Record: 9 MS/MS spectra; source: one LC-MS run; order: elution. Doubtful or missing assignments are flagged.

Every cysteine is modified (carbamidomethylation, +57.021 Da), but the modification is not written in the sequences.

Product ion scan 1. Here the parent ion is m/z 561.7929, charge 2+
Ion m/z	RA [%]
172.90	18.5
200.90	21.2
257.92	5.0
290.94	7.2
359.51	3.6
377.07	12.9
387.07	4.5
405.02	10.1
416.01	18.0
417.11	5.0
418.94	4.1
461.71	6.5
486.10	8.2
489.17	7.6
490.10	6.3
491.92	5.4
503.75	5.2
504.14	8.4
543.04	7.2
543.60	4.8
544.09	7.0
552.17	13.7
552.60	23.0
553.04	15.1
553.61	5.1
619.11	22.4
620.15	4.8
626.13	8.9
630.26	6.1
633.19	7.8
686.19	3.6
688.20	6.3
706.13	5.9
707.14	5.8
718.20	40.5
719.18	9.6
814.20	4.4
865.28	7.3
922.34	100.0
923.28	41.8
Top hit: TVGFVEAQGSK
Conf.: 0.99
Next best: none
Elemental formula: C49H79N13O17
Calculated mass: 1121.5717 Da
Share of listed intensity explained: 74%
Bonds covered: 7 of 10
Neutral mass: 1121.571 Da
Specificity: one end was not made by the enzyme
Ion assignments: 922.34 -> y9, 923.28 -> y9 isotope, 718.20 -> y7, 552.60 -> prec-18^2, 619.11 -> y6, 200.90 -> b2, 172.90 -> a2, 377.07 -> a4, 405.02 -> b4, 719.18 -> y7 isotope, 504.14 -> b5, 486.10 -> b5-18, 633.19 -> b6, 865.28 -> y8, 290.94 -> y3, 461.71 -> y9^2, 257.92 -> b3, 620.15 -> y6 isotope, 387.07 -> b4-18, 814.20 -> b8-18, 418.94 -> y4, 686.19 -> b7-18, 359.51 -> y7^2

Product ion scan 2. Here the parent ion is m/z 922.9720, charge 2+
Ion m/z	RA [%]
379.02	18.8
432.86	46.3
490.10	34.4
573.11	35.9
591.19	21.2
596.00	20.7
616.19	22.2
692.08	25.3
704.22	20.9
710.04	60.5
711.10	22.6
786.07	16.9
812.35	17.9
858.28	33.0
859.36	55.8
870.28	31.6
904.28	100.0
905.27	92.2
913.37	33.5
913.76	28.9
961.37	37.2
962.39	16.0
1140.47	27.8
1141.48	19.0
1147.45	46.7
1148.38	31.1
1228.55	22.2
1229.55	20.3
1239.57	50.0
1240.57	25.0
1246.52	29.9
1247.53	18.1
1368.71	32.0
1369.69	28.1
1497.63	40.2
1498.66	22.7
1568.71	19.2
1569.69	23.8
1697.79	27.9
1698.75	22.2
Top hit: GSEVSRPVSQIVEEAEK via the M+1 peak
Conf.: 0.99
Next best: none
Elemental formula: C77H130N22O30
Calculated mass: 1842.9323 Da
Share of listed intensity explained: 36%
Bonds covered: 9 of 16
Neutral mass: 1843.929 Da (M+1 peak)
Ion assignments: 1239.57 -> b12, 1497.63 -> b14, 913.37 -> prec-18^2, 1368.71 -> b13, 1369.69 -> b13 isotope, 1697.79 -> b16, 1140.47 -> b11, 1240.57 -> b12 isotope, 1498.66 -> b14 isotope, 616.19 -> b6, 1698.75 -> b16 isotope, 1228.55 -> y11, 704.22 -> y6, 1229.55 -> y11 isotope, 1568.71 -> b15, 1141.48 -> b11 isotope, 812.35 -> b8, 786.07 -> y14^2

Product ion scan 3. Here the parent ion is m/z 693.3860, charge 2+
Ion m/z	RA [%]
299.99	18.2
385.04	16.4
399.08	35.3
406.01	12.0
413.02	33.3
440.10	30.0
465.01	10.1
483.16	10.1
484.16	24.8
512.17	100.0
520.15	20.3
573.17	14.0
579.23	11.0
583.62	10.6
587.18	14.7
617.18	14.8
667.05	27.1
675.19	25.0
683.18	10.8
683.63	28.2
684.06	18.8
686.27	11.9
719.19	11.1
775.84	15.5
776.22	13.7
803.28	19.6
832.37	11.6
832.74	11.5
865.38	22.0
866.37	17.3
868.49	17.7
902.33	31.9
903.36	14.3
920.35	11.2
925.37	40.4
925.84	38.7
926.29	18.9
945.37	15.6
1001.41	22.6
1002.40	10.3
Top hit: LGNVVVTDFPPAR via the M+1 peak
Conf.: 0.98
Next best: none
Elemental formula: C63H101N17O18
Calculated mass: 1383.7510 Da
Share of listed intensity explained: 23%
Bonds covered: 5 of 12
Neutral mass: 1384.757 Da (M+1 peak)
Ion assignments: 902.33 -> y8, 440.10 -> y4, 683.63 -> prec-18^2, 1001.41 -> y9, 803.28 -> y7, 945.37 -> b9, 587.18 -> y5, 903.36 -> y8 isotope, 1002.40 -> y9 isotope, 483.16 -> b5

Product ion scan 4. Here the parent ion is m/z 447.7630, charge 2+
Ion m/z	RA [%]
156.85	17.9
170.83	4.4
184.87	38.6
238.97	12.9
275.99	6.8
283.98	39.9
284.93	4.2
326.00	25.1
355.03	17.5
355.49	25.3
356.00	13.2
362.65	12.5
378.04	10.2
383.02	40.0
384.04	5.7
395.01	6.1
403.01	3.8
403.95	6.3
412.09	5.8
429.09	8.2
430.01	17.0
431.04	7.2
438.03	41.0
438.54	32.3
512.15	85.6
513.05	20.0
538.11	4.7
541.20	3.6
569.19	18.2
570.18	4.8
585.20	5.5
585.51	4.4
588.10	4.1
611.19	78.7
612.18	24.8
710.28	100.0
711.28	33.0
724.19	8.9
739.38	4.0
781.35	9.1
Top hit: LAVVWGLH
Conf.: 0.99
Next best: none
Elemental formula: C44H67N11O9
Calculated mass: 893.5123 Da
Share of listed intensity explained: 73%
Bonds covered: 6 of 7
Neutral mass: 893.511 Da
Specificity: one end was not made by the enzyme
Ion assignments: 710.28 -> y6, 512.15 -> y4, 611.19 -> y5, 383.02 -> b4, 283.98 -> b3, 184.87 -> b2, 711.28 -> y6 isotope, 438.54 -> prec-18^2, 355.49 -> y6^2, 326.00 -> y3, 612.18 -> y5 isotope, 513.05 -> y4 isotope, 569.19 -> b5, 781.35 -> y7, 384.04 -> b4 isotope, 570.18 -> b5 isotope, 739.38 -> b7, 541.20 -> a5

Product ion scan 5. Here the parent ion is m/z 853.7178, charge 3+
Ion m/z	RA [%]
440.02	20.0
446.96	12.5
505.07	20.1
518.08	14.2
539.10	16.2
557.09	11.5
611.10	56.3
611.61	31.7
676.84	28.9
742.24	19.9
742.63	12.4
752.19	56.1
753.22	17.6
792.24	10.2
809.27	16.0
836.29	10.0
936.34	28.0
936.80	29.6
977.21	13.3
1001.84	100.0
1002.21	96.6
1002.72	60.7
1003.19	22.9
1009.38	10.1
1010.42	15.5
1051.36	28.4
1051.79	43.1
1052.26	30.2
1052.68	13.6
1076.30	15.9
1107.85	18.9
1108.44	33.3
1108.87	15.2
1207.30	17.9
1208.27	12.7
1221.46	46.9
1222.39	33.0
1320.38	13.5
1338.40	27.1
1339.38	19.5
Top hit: TN(deam)GALVMCEVMMPDGVTPHASNAR
Conf.: 0.90
Next best: none
Elemental formula: C104H171N31O36S4
Calculated mass: 2558.1386 Da
Share of listed intensity explained: 65%
Bonds covered: 12 of 23
Neutral mass: 2558.132 Da
Ion assignments: 1001.84 -> y18^2, 611.10 -> y12^2, 752.19 -> y7, 1221.46 -> y12, 1051.79 -> y19^2, 1108.44 -> y20^2, 1222.39 -> y12 isotope, 936.80 -> y17^2, 676.84 -> y13^2, 1338.40 -> b12, 505.07 -> y10^2, 440.02 -> b5-18, 742.24 -> y14^2, 1339.38 -> b12 isotope, 1207.30 -> b11, 753.22 -> y7 isotope, 539.10 -> b6-18, 1076.30 -> b10, 518.08 -> y5, 1320.38 -> b12-18, 977.21 -> b9, 1208.27 -> b11 isotope, 446.96 -> y4, 557.09 -> b6, 792.24 -> y15^2, 1009.38 -> y10, 836.29 -> y8-17

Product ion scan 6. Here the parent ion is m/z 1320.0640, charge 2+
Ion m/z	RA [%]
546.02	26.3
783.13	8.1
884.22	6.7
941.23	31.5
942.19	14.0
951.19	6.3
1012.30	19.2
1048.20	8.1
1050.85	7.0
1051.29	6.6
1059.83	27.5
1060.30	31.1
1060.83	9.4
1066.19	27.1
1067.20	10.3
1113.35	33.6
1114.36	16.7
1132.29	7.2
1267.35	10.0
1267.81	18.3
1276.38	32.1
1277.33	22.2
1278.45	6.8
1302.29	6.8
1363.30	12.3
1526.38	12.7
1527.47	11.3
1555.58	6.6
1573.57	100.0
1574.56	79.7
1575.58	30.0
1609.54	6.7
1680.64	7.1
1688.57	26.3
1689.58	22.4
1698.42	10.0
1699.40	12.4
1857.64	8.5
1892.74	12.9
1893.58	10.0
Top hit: CSEGSPEGFDPSLYTAGTTFDASSR
Conf.: 0.90
Next best: none
Elemental formula: C111H163N29O44S
Calculated mass: 2638.1129 Da
Share of listed intensity explained: 80%
Bonds covered: 11 of 24
Neutral mass: 2638.113 Da
Specificity: one end was not made by the enzyme
Ion assignments: 1573.57 -> y15, 1574.56 -> y15 isotope, 1113.35 -> y11, 1276.38 -> y12, 941.23 -> y9, 1060.30 -> y20^2, 1066.19 -> b10, 1688.57 -> y16, 1689.58 -> y16 isotope, 1277.33 -> y12 isotope, 1012.30 -> y10, 1114.36 -> y11 isotope, 942.19 -> y9 isotope, 1892.74 -> y18, 1526.38 -> b14, 1699.40 -> b16 isotope, 1363.30 -> b13, 1527.47 -> b14 isotope, 1067.20 -> b10 isotope, 1893.58 -> y18 isotope, 1698.42 -> b16, 783.13 -> y7, 1048.20 -> b10-18, 1132.29 -> y22^2, 1680.64 -> b16-18, 1050.85 -> y20-18^2, 884.22 -> y8, 1609.54 -> b15-18, 1555.58 -> y15-18, 951.19 -> b9

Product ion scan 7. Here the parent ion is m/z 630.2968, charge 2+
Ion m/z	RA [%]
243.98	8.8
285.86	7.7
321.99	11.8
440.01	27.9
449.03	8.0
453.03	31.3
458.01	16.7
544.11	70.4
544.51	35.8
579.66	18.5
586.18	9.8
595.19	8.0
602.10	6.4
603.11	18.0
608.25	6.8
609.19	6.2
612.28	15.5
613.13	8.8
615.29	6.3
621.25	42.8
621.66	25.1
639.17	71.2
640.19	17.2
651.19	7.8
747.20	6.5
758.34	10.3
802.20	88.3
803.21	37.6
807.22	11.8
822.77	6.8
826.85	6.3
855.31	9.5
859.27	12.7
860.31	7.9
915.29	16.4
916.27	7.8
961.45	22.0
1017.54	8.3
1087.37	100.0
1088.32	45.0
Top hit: TAN(deam)GLYWMFR
Conf.: 0.95
Next best: none
Elemental formula: C59H82N14O15S
Calculated mass: 1258.5805 Da
Share of listed intensity explained: 72%
Bonds covered: 7 of 9
Neutral mass: 1258.579 Da
Ion assignments: 1087.37 -> y8, 802.20 -> y5, 639.17 -> y4, 544.11 -> y8^2, 1088.32 -> y8 isotope, 621.25 -> prec-18^2, 803.21 -> y5 isotope, 453.03 -> y3, 440.01 -> b5-18, 579.66 -> y9^2, 603.11 -> b6-18, 640.19 -> y4 isotope, 458.01 -> b5, 915.29 -> y6, 321.99 -> y2, 807.22 -> b7, 916.27 -> y6 isotope

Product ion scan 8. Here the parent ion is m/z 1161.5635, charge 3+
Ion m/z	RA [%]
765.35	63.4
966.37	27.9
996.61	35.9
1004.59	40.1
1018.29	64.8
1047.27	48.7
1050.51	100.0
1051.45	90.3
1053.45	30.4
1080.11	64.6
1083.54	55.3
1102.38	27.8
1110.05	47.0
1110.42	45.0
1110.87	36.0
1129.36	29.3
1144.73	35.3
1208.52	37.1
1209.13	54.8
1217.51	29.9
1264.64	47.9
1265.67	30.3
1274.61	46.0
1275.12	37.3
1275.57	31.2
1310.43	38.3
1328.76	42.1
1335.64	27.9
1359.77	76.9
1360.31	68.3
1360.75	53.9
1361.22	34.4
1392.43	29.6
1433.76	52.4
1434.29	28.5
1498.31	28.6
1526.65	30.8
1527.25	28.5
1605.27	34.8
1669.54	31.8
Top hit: VEPLAAEIGATLVGHCDVADEATIDAVFENVEK
Conf.: 0.55
Next best: none
Neutral mass: 3481.669 Da
Ion assignments: 1050.51 -> y9, 1359.77 -> b27^2, 765.35 -> y6, 1264.64 -> y11, 1110.05 -> y20^2 or b22^2, 1274.61 -> b25^2, 1310.43 -> b26^2, 1053.45 -> y30^3, 1265.67 -> y11 isotope, 1217.51 -> b24^2, 1335.64 -> y12

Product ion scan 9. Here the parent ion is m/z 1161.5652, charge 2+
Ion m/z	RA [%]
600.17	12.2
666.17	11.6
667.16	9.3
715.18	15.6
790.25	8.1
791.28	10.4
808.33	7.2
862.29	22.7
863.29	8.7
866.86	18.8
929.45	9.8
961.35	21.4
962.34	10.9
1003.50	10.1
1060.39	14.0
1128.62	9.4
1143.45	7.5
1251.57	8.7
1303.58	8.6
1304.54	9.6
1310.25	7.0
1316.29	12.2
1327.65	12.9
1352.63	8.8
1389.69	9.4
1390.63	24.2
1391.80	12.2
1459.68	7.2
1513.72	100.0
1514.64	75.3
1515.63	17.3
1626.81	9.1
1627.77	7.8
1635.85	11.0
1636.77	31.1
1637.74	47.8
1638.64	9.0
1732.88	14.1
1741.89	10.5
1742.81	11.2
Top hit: AMLTYDLPLNEVVFDFYDR via the M+1 peak
Conf.: 0.99
Next best: none
Elemental formula: C108H157N23O32S
Calculated mass: 2320.1086 Da
Share of listed intensity explained: 55%
Bonds covered: 10 of 18
Neutral mass: 2321.116 Da (M+1 peak)
Ion assignments: 1513.72 -> y12, 1514.64 -> y12 isotope, 862.29 -> y6, 961.35 -> y7, 715.18 -> y5, 1060.39 -> y8, 600.17 -> y4, 1742.81 -> y14 isotope, 962.34 -> y7 isotope, 1741.89 -> y14, 791.28 -> b7-17, 1003.50 -> y16^2, 1626.81 -> y13, 863.29 -> y6 isotope, 1303.58 -> y10, 790.25 -> b7-18, 1627.77 -> y13 isotope, 808.33 -> b7, 1459.68 -> b13

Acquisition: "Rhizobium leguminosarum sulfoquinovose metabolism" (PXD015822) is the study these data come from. Sample organism: Rhizobium cf. leguminosarum. Recorded for this sample: material: whole cell lysate; treatment: sulfoquinovose. Protease: trypsin. Mass spectrometer: LTQ Orbitrap Elite. Fragmentation method: CID. Fragments were measured at unit resolution, so match them within 0.5 m/z.